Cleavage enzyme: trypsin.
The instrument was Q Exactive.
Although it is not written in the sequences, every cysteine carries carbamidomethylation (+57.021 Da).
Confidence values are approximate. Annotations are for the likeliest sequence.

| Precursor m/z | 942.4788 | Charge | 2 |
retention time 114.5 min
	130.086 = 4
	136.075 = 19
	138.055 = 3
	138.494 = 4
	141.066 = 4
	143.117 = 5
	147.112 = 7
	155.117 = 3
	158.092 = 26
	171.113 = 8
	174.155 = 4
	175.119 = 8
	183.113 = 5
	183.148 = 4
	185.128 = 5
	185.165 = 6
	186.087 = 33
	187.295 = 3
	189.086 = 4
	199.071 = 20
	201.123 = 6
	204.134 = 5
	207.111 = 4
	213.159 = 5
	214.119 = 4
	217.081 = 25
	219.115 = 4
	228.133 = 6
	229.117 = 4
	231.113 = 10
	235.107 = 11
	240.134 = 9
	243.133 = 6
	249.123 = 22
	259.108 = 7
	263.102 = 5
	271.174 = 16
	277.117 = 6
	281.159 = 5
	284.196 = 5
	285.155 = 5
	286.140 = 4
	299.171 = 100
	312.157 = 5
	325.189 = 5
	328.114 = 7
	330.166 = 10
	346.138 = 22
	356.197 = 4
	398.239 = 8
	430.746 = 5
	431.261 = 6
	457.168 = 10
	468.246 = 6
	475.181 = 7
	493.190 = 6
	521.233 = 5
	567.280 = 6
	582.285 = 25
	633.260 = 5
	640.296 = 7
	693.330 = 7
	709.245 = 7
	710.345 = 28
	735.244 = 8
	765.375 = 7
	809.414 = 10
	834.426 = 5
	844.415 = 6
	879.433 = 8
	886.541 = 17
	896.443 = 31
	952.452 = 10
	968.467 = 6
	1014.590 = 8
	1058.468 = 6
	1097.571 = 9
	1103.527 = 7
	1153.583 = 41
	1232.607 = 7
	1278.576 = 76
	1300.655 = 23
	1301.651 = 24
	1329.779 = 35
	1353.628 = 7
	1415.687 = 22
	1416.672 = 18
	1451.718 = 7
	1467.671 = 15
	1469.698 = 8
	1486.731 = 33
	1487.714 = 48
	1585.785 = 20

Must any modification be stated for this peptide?
Nope.

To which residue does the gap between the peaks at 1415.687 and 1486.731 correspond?
Delta = 71.044; match: alanine (A) (residue mass 71.037).

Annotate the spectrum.
y1 +K = 147.112, y4 +SFS = 468.246, y5 +N = 582.285, y6 +Q = 710.345, y7 +V = 809.414, y8 +S = 896.443, y11 +GSL = 1153.583, y12 +F = 1300.655, y13 +D = 1415.687, y14 +A = 1486.731, y15 +V = 1585.785, b2 +NA = 186.087, b3 +L = 299.171, b4 +V = 398.239, y1-NH3 = 130.086, y14-NH3 = 1469.698, b3-H2O = 281.159, b6-NH3 = 567.280, a2 = 158.092, a3 = 271.174, int. VA-CO = 143.117, int. VA = 171.113, int. SL-H2O = 183.113, int. AL = 185.128, int. LV-CO = 185.165, int. SL = 201.123, int. SF-CO = 207.111, int. LV = 213.159, int. VQ = 228.133, int. SF = 235.107, int. DF = 263.102, int. ALV = 284.196, int. VAD = 286.140, y12 isotope = 1301.651

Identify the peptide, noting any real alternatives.
NALVADFGSLSVQNSFSK (prob. 0.99)

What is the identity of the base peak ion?
m/z 299.171 is due to b3, that is, the first 3 residues (NAL), charge 1+.

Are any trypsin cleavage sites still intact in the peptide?
No site was missed.

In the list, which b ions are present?
b2, b3 and b4.

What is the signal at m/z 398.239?
mz=398.239; ion=b4; description=the first 4 residues (NALV), charge 1+